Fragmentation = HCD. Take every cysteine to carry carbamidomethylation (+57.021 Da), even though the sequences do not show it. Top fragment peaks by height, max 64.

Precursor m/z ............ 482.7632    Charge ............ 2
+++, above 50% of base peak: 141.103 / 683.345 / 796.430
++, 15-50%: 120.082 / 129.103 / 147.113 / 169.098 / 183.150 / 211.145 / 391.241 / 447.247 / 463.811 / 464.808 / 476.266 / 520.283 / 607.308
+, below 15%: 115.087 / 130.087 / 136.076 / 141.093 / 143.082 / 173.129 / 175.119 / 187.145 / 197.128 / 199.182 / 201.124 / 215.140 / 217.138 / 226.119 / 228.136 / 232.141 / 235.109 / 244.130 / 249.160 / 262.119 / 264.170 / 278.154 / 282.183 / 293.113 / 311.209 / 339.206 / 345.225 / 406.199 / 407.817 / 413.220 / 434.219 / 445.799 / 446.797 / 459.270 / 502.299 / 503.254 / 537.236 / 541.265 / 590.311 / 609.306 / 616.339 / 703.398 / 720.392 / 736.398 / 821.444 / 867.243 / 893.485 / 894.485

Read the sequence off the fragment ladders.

The precursor at m/z 482.7632 with charge 2+ has a neutral mass of 963.512 Da.

Beginning at water plus a proton (19.018), read the y ions from the C-terminus:
y1 147.113: +128.095 = K
y2 278.154: +131.041 = M
y3 391.241: +113.087 = L/I
y4 520.283: +129.042 = E
y5 683.345: +163.062 = Y
y6 796.430: +113.085 = L/I
y7 893.485: +97.055 = P
Spacing between the final y ion and MH+: 71.03 = A

b series | from N-terminus | start H+ (1.007):
b2 169.098: +168.091 = a mass that would fit A + P
b3 282.183: +113.085 = L/I

We match the spectrum to APLYELMK, calculated mass 963.510 Da. The mass differences alone cannot distinguish L from I.

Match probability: 0.99
What each peak is: 147.11: y1; 278.15: y2; 391.24: y3; 520.28: y4; 683.35: y5; 796.43: y6; 893.49: y7; 447.25: y7^2; 169.10: b2; 282.18: b3; 129.10: y1-H2O; 130.09: y1-NH3; 503.25: y4-NH3; 264.17: b3-H2O; 141.10: a2; 183.15: internal PL-CO; 211.15: internal PL; 293.11: internal YE; 406.20: internal LYE; 616.34: internal PLYEL; 136.08: immonium Y; 894.49: y7+i